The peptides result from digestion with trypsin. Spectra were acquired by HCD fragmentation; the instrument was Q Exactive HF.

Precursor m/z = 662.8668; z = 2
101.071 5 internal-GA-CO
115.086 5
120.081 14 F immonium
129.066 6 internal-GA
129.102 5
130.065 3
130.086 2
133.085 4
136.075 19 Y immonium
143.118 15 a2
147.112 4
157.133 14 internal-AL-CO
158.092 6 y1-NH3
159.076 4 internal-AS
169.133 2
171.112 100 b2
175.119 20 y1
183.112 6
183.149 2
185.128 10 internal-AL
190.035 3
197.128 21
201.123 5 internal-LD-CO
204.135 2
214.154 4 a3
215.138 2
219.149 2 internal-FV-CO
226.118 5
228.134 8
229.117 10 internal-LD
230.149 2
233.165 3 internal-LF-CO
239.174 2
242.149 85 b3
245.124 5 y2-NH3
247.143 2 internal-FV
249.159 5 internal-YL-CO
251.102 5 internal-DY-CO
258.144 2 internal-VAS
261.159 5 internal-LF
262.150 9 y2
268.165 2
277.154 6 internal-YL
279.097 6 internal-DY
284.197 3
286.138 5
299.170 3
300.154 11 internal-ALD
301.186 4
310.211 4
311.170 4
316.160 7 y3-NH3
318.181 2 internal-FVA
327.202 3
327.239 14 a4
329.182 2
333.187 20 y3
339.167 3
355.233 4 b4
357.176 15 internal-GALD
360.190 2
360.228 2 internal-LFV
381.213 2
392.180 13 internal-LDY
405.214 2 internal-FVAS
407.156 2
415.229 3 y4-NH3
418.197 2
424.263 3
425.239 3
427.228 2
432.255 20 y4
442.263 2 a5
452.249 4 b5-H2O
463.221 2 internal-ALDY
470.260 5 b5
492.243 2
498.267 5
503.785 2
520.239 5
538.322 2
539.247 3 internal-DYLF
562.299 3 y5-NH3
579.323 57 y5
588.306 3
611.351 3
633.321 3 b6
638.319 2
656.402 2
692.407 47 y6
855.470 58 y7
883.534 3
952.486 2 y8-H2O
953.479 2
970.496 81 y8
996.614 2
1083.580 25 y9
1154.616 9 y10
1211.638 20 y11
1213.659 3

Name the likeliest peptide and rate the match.
LGALDYLFVASR
Match probability: 0.99

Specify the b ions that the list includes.
b2, b3, b4, b5 and b6.

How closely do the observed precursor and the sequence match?
With a calculated m/z of 662.8666, the error comes to +0.3 ppm.

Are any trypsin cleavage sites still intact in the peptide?
Zero missed sites.